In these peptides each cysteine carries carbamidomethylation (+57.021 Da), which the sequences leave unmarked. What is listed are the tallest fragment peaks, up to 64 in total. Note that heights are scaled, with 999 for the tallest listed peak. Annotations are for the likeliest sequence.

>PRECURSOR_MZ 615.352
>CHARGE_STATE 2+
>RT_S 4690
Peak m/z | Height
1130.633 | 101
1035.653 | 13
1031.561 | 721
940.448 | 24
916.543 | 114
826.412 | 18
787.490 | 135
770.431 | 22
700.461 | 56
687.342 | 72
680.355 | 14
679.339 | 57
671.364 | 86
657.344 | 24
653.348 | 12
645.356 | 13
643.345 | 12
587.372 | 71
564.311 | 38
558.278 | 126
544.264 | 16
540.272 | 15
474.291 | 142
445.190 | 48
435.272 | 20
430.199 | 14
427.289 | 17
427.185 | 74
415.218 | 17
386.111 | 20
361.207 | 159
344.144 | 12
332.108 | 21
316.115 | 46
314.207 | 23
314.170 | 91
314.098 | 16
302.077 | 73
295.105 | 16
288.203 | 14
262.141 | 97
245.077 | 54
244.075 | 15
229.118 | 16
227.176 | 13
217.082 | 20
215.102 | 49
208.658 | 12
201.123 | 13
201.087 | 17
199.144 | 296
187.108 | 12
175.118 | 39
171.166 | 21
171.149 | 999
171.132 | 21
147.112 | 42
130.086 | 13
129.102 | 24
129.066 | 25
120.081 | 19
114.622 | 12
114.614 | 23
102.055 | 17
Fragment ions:
| m/z | ion |
|---|---|
| 147.112 | y1 +K |
| 262.141 | y2 +D |
| 361.207 | y3 +V |
| 474.291 | y4 +I |
| 587.372 | y5 +L |
| 700.461 | y6 +L |
| 787.490 | y7 +S |
| 916.543 | y8 +E |
| 1031.561 | y9 +D |
| 1130.633 | y10 +V |
| 199.144 | b2 +VV |
| 314.170 | b3 +D |
| 129.102 | y1-H2O |
| 130.086 | y1-NH3 |
| 171.149 | a2 |
| 187.108 | internal VD-CO |
| 201.123 | internal SL |
| 215.102 | internal VD |
| 217.082 | internal ES |
| 227.176 | internal LL |
| 245.077 | internal DE |
| 314.098 | internal DES-H2O |
| 314.207 | internal SLL |
| 332.108 | internal DES |
| 344.144 | internal VDE |
| 427.289 | internal SLLI |
| 445.190 | internal DESL |
| 102.055 | imm(E) |
Putative peptide: VVDESLLIVDK
Match confidence: very strong
Monoisotopic mass: 1228.6915 Da; Intensity explained: 76%; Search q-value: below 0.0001; Species: Liquorilactobacillus hordei; Neutral mass: 1228.689 Da; Order taken from the database: none
Another precursor seems to contribute: ECNFDEFIR/2 at m/z 615.27, with y1 175.118, y2 288.203, y3 435.272, y4 564.311, y5 679.339, y6 826.412, y7 940.448

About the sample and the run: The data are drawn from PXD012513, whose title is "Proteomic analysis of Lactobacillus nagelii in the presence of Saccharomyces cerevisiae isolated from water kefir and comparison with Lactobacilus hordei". Sample conditions: organism: Liquorilactobacillus hordei; strain: TMW 1.1822; material: whole culture cells; treatment: none (single culture); time: 10 hour; medium: water kefir medium. Proteolytic enzyme: trypsin. Acquisition: HCD on Q Exactive HF.